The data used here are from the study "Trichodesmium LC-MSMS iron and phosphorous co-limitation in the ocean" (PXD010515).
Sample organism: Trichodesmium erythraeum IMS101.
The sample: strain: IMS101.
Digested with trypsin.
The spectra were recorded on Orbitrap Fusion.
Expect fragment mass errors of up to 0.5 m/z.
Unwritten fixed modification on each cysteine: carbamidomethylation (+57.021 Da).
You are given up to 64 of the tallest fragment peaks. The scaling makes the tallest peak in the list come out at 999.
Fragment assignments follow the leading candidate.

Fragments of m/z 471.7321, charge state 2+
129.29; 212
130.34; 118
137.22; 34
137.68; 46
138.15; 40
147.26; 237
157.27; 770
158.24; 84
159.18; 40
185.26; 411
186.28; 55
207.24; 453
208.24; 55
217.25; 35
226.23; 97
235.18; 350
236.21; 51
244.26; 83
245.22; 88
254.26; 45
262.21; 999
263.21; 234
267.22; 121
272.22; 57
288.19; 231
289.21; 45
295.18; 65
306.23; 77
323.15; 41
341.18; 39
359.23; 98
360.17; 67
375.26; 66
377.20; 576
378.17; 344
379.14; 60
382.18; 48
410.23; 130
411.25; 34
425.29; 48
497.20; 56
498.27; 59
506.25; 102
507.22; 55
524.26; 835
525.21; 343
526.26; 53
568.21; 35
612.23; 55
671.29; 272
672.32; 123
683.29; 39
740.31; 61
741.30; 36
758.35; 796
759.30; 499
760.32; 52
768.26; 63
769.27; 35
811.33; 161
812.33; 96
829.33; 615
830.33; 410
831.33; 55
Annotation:
y1 +K	147.26
y2 +D	262.21
y3 +D	377.20
y4 +F	524.26
y5 +F	671.29
y6 +S	758.35
y7 +A	829.33
b2 +IA	185.26
b3 +S	272.22
y2-17	245.22
y3-18	359.23
y4-18	506.25
y6-18	740.31
y7-18	811.33
b3-18	254.26
a2	157.27
a3 or y2-18	244.26
y4 isotope	525.21
y5 isotope	672.32
y6 isotope	759.30
y7 isotope	830.33
Proposed sequence: IASFFDDK
Conf.: 99%
Calculated mass: 941.4494 Da | Precursor mass error: +0.2 ppm | Explained intensity: 65% | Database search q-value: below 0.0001 | From protein: Nitrogenase protein alpha chain (nifD, O84929) | Position in protein: 314-321 | Species: Trichodesmium erythraeum | Order not fixed by the main ion series: none